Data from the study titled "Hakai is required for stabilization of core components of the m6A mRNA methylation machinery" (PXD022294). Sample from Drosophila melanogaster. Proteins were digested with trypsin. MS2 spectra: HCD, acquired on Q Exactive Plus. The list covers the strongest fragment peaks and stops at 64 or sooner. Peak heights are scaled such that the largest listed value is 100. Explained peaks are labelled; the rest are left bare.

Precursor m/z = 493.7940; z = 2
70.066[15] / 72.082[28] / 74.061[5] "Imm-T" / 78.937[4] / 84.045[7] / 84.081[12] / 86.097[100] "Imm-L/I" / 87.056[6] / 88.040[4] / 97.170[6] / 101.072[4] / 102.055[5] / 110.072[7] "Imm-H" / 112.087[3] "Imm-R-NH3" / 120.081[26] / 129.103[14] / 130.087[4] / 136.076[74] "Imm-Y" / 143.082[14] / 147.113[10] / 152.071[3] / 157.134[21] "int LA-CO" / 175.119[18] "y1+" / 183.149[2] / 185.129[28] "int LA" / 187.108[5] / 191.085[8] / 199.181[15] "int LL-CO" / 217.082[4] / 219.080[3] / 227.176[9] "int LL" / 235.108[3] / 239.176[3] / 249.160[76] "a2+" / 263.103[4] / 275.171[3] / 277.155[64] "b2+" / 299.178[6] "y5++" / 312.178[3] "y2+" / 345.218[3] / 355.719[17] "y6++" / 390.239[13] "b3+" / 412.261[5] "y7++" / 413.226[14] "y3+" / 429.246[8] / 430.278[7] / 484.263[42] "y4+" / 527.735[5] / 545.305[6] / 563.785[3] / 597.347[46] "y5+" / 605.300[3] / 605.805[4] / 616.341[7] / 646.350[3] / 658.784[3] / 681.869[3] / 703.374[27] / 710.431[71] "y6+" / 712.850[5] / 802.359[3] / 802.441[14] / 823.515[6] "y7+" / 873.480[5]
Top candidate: YLLLATHR
Match confidence: secure
Modifications: none
Mass error: +2.6 ppm
Explained intensity: 68%
Taxon: Drosophila melanogaster
Neutral mass: 985.573 Da